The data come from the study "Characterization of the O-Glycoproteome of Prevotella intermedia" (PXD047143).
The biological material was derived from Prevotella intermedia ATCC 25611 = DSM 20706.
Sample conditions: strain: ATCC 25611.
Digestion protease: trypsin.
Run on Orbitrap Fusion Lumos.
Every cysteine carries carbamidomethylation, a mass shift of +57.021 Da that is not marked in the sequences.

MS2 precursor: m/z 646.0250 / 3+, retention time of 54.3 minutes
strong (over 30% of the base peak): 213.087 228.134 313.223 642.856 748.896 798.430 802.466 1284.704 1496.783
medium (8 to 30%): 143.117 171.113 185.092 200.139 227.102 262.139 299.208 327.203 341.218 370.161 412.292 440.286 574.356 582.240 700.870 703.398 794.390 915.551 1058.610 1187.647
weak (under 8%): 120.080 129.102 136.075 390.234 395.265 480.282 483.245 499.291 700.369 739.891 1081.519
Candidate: LGGIVPDPEE(me)IVEALKDK (confidence 0.85)
Chemical formula: C87H146N20O29 | Calculated monoisotopic mass: 1935.0565 Da | Precursor error: -1.7 ppm | Share of listed intensity explained: 93% | Cleavages seen: 14 of 17
Peak assignments:
  642.86 y11++
  748.90 y13++
  228.13 b3
  313.22 a4
  1284.70 y11
  798.43 y14++
  802.47 y7
  213.09 internal PD
  1496.78 y13
  327.20 internal GGIV
  171.11 b2
  341.22 b4
  143.12 a2
  1058.61 y9
  915.55 y8
  703.40 y6
  370.16 internal PEE(me)
  412.29 a5
  574.36 y5
  262.14 y2
  582.24 internal PDPEE(me)
  227.10 internal PE
  700.87 y12++ iso1
  185.09 internal PD-CO
  200.14 a3
  440.29 b5
  1187.65 y10
  700.37 y12++
  129.10 y1-H2O
  739.89 y13-H2O++
  390.23 y3
  483.25 internal PEE(me)I